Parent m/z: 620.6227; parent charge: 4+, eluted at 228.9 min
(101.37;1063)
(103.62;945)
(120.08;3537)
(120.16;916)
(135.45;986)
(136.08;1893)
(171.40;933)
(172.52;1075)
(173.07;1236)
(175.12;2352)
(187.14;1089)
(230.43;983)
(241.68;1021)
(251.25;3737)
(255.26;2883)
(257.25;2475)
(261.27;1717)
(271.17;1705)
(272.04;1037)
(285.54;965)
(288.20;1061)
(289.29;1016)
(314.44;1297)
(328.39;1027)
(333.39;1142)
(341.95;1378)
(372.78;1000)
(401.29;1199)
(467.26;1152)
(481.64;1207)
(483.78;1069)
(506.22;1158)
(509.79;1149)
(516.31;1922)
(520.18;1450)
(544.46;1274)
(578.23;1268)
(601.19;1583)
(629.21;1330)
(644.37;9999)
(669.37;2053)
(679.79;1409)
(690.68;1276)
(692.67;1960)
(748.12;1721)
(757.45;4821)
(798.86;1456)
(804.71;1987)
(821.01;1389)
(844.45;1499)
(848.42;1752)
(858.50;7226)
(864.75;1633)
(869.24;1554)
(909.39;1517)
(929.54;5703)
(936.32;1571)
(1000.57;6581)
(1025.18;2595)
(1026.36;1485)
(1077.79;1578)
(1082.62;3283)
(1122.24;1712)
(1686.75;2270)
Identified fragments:
120.08 → immonium F
136.08 → immonium Y
175.12 → y1
271.17 → y2-NH3
288.20 → y2
401.29 → y3
516.31 → y4
644.37 → y5
757.45 → y6
858.50 → y7
929.54 → y8
1000.57 → y9
1082.62 → y10-NH3
Peptide call: (tmt)-LK(tmt)QEYFLVAATLQDIIR
Estimated probability: 99%
Molecular formula: C110[13C]8H193N25[15N]2O30; Bonds covered: 9 of 16; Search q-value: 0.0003; Protein match: Alpha-1,4 glucan phosphorylase (MGAL_10B047227, A0A8B6CW94); Location: 295-311; Organism: Mytilus galloprovincialis; Observed mass: 2478.462 Da; Order not shown by the fragments: L1-V8

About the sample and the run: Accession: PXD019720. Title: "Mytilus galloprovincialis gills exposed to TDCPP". Derived from Mytilus galloprovincialis. Sample details: run type: fraction series; material: gills; mixed conditions: control, solvent control (acetone) and TDCPP 10 µg/L at 7 and 28 days; extract: high pH reversed-phase peptide fraction; fraction: fraction 8. Enzyme: trypsin. The spectra were recorded on LTQ Orbitrap Elite.